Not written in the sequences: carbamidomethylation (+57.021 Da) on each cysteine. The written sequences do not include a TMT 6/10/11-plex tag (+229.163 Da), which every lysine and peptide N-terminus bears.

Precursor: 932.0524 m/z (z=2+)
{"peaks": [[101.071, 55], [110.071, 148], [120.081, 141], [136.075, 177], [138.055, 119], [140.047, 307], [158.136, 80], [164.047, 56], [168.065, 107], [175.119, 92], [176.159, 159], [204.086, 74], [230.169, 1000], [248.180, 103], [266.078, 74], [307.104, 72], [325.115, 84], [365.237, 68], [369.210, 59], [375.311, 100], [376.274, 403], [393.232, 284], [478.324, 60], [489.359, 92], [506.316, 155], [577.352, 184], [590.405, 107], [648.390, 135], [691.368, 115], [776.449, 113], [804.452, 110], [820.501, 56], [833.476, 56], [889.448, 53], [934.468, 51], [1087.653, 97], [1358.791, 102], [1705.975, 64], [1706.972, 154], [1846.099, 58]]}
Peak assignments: y1 at 376.274, y2 at 489.359, y3 at 590.405, y5 at 820.501, y8 at 1087.653, b1 at 393.232, b2 at 506.316, b3 at 577.352, b4 at 648.390, b5 at 776.449, b6 at 833.476, a1 at 365.237, a2 at 478.324, internal-GPLT at 369.210, Q immonium at 101.071, Y immonium at 136.075, cleaved tag at 230.169
Interpretation: YIAAQGPLTETIK (99%)
Modified residues: only the fixed ones
Monoisotopic mass: 1862.0919 Da
Matched intensity: 56%
Source protein: protein-tyrosine-phosphatase (NEMVEDRAFT_v1g123777, A7SMI6)
Observed mass: 1862.090 Da
Order not shown by the fragments: P7-L8, T9-E10

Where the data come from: The origin of the sample is Nematostella vectensis. Recorded for this sample: material: decellularized mesoglea (extracellular matrix). Proteolysis: trypsin. Source instrument: Q Exactive.